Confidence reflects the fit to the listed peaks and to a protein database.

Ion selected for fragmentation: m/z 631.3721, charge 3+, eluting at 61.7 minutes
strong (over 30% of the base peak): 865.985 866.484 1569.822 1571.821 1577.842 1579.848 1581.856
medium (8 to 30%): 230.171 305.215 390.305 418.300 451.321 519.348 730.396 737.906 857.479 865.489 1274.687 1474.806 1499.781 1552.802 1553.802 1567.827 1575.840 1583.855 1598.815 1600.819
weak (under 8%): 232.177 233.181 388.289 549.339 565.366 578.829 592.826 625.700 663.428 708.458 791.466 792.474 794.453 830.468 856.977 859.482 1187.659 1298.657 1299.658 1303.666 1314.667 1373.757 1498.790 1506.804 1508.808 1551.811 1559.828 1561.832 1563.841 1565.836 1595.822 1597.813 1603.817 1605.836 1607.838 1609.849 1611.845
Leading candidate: (+304.21)-LTVSSLQESGLK(+304.21) + a sodium ion in place of a proton (+21.982 Da) (site open) (about even)
Measured neutral mass: 1891.094 Da
What each peak is:
tag ion: 305.215
a1: 390.305
b1: 418.300
y1: 451.321
b2: 519.348
precursor-NH3+++: 625.700
y4: 708.458
y11++: 737.906
b5: 792.474
y5: 859.482
y8: 1187.659
y9: 1274.687
y10: 1373.757
y11: 1474.806

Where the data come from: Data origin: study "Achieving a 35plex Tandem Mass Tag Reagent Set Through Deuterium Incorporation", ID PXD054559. Sample species: Homo sapiens. The sample: material: cells. The peptides result from digestion with trypsin. Peptide fragmentation: HCD.